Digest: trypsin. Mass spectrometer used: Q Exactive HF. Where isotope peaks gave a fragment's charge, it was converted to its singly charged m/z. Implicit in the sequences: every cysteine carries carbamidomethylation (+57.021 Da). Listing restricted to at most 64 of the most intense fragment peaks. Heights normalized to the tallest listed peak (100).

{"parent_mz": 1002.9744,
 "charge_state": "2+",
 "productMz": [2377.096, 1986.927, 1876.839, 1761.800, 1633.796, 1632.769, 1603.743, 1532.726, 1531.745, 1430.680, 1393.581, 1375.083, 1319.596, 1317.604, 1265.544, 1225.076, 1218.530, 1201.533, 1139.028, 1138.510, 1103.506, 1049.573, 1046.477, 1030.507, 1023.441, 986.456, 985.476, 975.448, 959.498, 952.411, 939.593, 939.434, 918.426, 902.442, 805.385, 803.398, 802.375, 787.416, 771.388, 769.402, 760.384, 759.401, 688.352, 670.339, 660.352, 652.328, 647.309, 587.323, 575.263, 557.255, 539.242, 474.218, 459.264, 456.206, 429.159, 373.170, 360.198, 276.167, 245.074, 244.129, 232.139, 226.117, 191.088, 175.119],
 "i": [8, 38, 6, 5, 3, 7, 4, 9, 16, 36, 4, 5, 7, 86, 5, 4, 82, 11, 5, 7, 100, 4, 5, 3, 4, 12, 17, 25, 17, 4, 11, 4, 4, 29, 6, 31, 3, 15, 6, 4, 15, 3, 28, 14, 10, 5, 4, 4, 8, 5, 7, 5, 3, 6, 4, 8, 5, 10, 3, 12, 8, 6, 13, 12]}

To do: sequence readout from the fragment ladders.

The precursor, m/z 1002.9744 with charge state 2+, has neutral mass 2003.934 Da.

From the C-terminus, the y series, with water plus one proton (19.018) as its origin:
y1 175.119: +156.101 = R
y2 232.139: +57.020 = G
y3 360.198: +128.059 = Q
y4 459.264: +99.066 = V
y5 587.323: +128.059 = Q
y7 803.398: +216.075 = a gap that may be D + T, or E + S (this step gives no order)
y8 918.426: +115.028 = D
y9 975.448: +57.022 = G
y10 1046.477: +71.029 = A
y11 1103.506: +57.029 = G
y12 1218.530: +115.024 = D
y13 1317.604: +99.074 = V
y14 1430.680: +113.076 = L/I
y15 1531.745: +101.065 = T
Final y -> MH+: 473.20 = a gap of unknown composition

Reading the b ions from the N-terminus, with a proton (1.007) as the start:
b2 244.129: +243.122 = a gap that may be D + K, or R + S (this step gives no order)
b3 373.170: +129.041 = E
b4 474.218: +101.048 = T
b5 575.263: +101.045 = T
b6 688.352: +113.089 = L/I
b7 787.416: +99.064 = V
b8 902.442: +115.026 = D
b(n) 1030.507: +128.065 = a gap that may be Q, or A + G (this step gives no order)

These singly charged ions give only part of the sequence: <gap 243.122>ETTLVDGAGD<gap 216.075>QVQGR. Read L as L or I.

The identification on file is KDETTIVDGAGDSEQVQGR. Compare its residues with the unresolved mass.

243.122: KD, 243.122 by calculation
216.075: SE, 216.075 by calculation
Its calculated mass is 2003.940 Da, and the precursor gives 2003.934.

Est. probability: 0.99
Marked peaks: 1103.51 y11, 1317.60 y13, 1218.53 y12, 1430.68 y14, 803.40 y7, 902.44 b8, 688.35 b6, 975.45 y9, 1531.75 y15, 787.42 b7, 670.34 b6-H2O, 175.12 y1, 244.13 b2, 660.35 a6, 575.26 b5, 232.14 y2, 373.17 b3, 1632.77 y16, 226.12 b2-H2O, 1876.84 y18, 456.21 b4-H2O, 1761.80 y17, 557.26 b5-H2O, 360.20 y3, 1046.48 y10, 474.22 b4, 769.40 b7-H2O, 587.32 y5, 918.43 y8, 459.26 y4, 1030.51 b10, 245.07 int(DE)